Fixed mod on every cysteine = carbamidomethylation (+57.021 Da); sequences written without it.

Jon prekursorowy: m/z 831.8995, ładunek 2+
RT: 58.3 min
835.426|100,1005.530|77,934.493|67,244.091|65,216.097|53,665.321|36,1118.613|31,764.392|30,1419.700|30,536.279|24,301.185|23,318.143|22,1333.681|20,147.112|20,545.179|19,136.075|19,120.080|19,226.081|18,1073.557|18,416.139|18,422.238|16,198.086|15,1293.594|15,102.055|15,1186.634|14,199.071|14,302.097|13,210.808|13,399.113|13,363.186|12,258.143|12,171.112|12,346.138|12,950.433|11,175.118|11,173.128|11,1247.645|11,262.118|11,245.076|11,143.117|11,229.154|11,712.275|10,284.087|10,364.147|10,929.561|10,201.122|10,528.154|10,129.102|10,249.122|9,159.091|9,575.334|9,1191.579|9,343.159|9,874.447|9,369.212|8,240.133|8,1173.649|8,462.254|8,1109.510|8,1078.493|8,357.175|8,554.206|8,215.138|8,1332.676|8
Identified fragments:
- immonium E, 102.055
- immonium F, 120.080
- y1-H2O, 129.102
- int. AV-CO, 143.117
- y1, 147.112
- int. AV, 171.112
- a2, 216.097
- b2-H2O, 226.081
- b2, 244.091
- int. DE, 245.076
- y2-NH3, 258.143
- int. NF, 262.118
- b3-NH3, 284.087
- int. EGD, 302.097
- int. VEN, 343.159
- b4-NH3, 399.113
- b4, 416.139
- y3, 422.238
- b5-NH3, 528.154
- y4, 536.279
- b5, 545.179
- y5, 665.321
- b7-NH3, 712.275
- y6, 764.392
- y7, 835.426
- y8, 934.493
- y9, 1005.530
- b11-H2O, 1109.510
- y10, 1118.613
- y11, 1247.645
- y13, 1419.700
Candidate peptides:
1) NEGDELAVAVENFQK (99%)
Formula: C71H111N19O27; Calculated monoisotopic mass: 1661.7897 Da; Error: -3.1 ppm; Intensity explained: 67%; Cleavages seen: 11 of 14; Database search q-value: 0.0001; Source protein: Myosin heavy chain, striated muscle-like isoform X1 (LOC116299520, A0A6P8IE54); Protein positions: 1216-1230; Observed mass: 1661.784 Da; Cleavage: one end was not made by the enzyme; Stretches of unproven order: N1-E2, G3-D4, F13-Q14

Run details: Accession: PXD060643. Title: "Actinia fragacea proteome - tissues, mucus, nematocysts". Sample from Actinia fragacea. Sample details: extract: SDT buffer protein extract, trypsin digest. The proteins were cleaved with trypsin. MS/MS on Q Exactive HF, fragmentation by HCD.